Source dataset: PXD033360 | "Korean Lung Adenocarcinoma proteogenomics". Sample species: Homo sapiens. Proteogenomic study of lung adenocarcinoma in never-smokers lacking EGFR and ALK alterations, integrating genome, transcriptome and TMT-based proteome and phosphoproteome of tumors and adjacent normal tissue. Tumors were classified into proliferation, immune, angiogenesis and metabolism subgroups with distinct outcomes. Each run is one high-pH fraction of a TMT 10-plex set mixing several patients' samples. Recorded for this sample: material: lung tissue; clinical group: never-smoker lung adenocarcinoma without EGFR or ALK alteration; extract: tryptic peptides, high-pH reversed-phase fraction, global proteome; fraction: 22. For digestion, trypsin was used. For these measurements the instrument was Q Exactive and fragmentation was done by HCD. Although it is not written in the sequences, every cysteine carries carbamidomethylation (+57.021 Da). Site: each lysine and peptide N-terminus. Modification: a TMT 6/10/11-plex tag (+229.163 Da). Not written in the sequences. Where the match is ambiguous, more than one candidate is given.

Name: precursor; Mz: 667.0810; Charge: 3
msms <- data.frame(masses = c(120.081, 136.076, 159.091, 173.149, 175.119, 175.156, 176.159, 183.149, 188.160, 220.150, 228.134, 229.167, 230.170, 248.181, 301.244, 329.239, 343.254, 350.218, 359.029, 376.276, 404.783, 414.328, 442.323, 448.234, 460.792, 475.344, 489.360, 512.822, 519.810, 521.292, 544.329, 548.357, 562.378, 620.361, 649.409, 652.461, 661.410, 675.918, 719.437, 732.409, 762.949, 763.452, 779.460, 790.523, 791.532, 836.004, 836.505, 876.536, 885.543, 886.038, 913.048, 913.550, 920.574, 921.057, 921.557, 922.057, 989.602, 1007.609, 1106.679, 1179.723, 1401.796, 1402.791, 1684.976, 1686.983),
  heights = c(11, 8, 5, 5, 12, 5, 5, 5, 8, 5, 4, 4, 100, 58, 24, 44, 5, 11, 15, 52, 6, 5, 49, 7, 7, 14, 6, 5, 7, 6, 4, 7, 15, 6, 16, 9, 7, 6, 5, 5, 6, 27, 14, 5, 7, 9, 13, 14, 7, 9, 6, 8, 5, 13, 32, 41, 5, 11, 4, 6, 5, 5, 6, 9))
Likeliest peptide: VIPLRESVLNSSVK
Probability correct: 99%
Mods: only the fixed ones
Precursor error: -1.6 ppm
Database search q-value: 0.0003
Protein match: CAP-Gly domain-containing linker protein 2 (CLIP2, Q9UDT6)
Protein positions: 184-197
Ions assigned: {"228.134": "internal LN", "230.170": "tag ion", "301.244": "a1", "329.239": "b1", "376.276": "y1", "404.783": "b5 2+", "414.328": "a2", "442.323": "b2", "460.792": "b6-NH3 2+", "475.344": "y2", "512.822": "b7 2+", "562.378": "y3", "649.409": "y4", "652.461": "b4", "661.410": "prec-NH3 3+", "675.918": "b10 2+", "719.437": "b11 2+", "762.949": "b12 2+", "763.452": "y5", "779.460": "y12 2+", "791.532": "b5-NH3", "836.004": "y13 2+", "836.505": "y13 2+ isotope", "876.536": "y6", "920.574": "b6-NH3", "1007.609": "b7-NH3", "1106.679": "b8-NH3"}